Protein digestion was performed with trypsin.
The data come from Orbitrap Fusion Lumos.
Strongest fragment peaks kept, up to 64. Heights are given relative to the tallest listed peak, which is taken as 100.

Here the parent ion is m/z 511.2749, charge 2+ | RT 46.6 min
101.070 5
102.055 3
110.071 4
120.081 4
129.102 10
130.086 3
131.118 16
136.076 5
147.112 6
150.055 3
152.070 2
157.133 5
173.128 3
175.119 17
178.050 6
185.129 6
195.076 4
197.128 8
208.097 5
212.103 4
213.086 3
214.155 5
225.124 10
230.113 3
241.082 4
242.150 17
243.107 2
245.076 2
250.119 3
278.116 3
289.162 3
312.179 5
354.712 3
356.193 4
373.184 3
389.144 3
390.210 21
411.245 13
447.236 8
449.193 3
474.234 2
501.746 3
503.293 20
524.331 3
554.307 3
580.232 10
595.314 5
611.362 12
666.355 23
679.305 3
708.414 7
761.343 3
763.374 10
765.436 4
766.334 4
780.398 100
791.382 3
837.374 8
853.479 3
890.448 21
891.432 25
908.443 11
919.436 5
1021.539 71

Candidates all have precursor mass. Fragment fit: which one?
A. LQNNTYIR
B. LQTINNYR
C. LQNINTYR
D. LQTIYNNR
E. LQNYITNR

Best fit: E

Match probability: 99%
Ions assigned: 175.119 y1; 289.162 y2; 390.210 y3; 503.293 y4; 666.355 y5; 780.398 y6; 242.150 b2; 356.193 b3; 373.184 y3-NH3; 763.374 y6-NH3; 890.448 y7-H2O; 891.432 y7-NH3; 225.124 b2-NH3; 214.155 a2; 1021.539 precursor; 243.107 internal QN; 101.070 imm Q; 136.076 imm Y